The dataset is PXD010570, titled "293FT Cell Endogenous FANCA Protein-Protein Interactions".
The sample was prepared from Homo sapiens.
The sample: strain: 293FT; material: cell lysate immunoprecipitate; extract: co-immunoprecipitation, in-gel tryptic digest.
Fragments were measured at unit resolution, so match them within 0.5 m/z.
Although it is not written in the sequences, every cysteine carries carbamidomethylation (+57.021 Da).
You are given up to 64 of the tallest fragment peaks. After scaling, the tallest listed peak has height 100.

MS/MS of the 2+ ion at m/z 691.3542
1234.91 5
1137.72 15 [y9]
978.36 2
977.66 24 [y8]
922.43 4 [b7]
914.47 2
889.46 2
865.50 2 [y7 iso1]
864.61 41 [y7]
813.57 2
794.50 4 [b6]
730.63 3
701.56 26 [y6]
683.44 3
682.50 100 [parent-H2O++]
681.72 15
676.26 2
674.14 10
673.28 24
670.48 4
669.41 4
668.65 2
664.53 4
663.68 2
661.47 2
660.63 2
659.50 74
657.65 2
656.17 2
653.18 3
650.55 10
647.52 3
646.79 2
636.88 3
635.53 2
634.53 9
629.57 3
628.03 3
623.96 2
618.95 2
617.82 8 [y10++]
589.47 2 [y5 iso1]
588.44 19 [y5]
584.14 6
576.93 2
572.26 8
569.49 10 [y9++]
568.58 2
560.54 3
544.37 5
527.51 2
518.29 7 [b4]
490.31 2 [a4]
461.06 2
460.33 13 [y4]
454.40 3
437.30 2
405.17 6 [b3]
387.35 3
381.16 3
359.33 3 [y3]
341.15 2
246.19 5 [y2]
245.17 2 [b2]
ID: M(ox)PCLYLQTLAR - high
Modifications: oxidation on M1; Theoretical neutral mass: 1380.6894 Da; Error: +3.2 ppm; Protein match: E3 ubiquitin-protein ligase MYCBP2 (MYCBP2, O75592); Position in protein: 3390-3400; Organism: Homo sapiens